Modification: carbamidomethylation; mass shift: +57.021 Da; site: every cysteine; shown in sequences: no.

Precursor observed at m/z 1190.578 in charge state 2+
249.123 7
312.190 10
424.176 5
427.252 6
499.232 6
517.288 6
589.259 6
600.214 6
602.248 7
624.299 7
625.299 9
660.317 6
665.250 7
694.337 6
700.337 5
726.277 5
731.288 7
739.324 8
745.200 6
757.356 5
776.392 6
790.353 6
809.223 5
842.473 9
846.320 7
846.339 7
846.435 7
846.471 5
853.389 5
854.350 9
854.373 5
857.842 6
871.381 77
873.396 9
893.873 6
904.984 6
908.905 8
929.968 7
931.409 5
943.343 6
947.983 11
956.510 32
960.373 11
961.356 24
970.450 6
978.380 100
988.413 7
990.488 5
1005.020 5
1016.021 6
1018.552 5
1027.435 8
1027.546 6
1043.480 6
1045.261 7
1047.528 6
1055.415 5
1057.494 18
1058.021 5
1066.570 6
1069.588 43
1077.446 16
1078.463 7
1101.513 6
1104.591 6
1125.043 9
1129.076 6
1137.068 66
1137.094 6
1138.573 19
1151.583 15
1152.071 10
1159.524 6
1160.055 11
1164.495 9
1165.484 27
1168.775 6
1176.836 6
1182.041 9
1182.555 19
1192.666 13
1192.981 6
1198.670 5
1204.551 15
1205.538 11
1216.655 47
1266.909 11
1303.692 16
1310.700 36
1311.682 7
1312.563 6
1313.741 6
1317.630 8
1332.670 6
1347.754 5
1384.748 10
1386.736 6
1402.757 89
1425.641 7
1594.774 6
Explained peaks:
| m/z | ion |
|---|---|
| 978.380 | y8 |
| 1077.446 | y9 |
| 1164.495 | y10 |
| 956.510 | b9 |
| 1069.588 | b10 |
| 1216.655 | b11 |
| 1303.692 | b12 |
| 1402.757 | b13 |
| 960.373 | y8-H2O |
| 961.356 | y8-NH3 |
| 1384.748 | b13-H2O |
| 1058.021 | b19-H2O^2+ |
| 1182.041 | precursor-NH3^2+ |
Best candidate: SLGLKDDNIIFSVP[Oxidation]TDQCIDN - doubtful, 30%

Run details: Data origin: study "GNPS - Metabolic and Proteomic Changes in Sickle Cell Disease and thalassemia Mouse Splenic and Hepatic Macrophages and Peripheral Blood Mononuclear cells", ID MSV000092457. organism=Mus musculus. Recorded for this sample: material: spleen macrophages; health: beta-thalassemia; genotype: Hbbth3/+ (heterozygous beta1/beta2 globin deletion). The proteins had been digested by trypsin. The data come from timsTOF Pro 2.